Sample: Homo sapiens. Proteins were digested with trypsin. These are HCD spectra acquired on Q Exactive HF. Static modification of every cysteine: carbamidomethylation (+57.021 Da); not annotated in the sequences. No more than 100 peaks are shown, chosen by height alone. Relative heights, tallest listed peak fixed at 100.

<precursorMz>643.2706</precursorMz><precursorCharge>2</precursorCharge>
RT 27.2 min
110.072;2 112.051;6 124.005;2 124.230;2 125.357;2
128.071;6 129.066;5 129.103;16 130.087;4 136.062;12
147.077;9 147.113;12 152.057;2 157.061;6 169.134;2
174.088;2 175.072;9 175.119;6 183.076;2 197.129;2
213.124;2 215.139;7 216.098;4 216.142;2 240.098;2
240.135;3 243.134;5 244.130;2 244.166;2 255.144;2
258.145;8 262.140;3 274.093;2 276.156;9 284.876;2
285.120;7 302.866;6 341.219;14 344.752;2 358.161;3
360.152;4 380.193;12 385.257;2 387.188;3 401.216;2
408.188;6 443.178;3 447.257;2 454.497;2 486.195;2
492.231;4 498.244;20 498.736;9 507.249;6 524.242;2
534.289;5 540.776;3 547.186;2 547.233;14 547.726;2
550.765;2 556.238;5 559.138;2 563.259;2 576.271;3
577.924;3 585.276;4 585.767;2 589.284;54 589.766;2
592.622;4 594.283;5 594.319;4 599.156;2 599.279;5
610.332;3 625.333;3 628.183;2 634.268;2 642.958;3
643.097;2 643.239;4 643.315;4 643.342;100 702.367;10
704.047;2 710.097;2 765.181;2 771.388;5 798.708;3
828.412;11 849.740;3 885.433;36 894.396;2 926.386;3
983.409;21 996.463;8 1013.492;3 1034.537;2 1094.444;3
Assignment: SSQGGS[+79.9663]LPSEEK
Chance of being right: 99%
Next best: nothing close
PTMs: phosphorylation on S6
Chemical formula: C48H81N14O25P
Calculated mass: 1284.5235 Da
Precursor error: +2.5 ppm
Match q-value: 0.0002
From protein: Secretogranin-1 (CHGB, P05060)
Location: 293-304
Neutral mass: 1284.527 Da
Peak identities: y1-H2O 129.103; y1-NH3 130.087; a2 147.077; y1 147.113; b2-H2O 157.061; b2 175.072; internal SQ 216.098; y2-H2O 258.145; y2 276.156; b3-H2O 285.120; b4 360.152; y3-H2O 387.188; internal PSEE 443.178; b6-H3PO4 486.195; y4 492.231; y10-H3PO4^2 507.249; y10-H2O^2 547.233; y10-NH3^2 547.726; y11-H3PO4^2 550.765; y10^2 556.238; y5 589.284; parent-H3PO4^2 594.283; b7-H3PO4 599.279; parent-H2O^2 634.268; y6 702.367; y7-H3PO4 771.388; y8-H3PO4 828.412; y9-H3PO4 885.433; y8 926.386; y9 983.409; y10-H3PO4 1013.492; y10-NH3 1094.444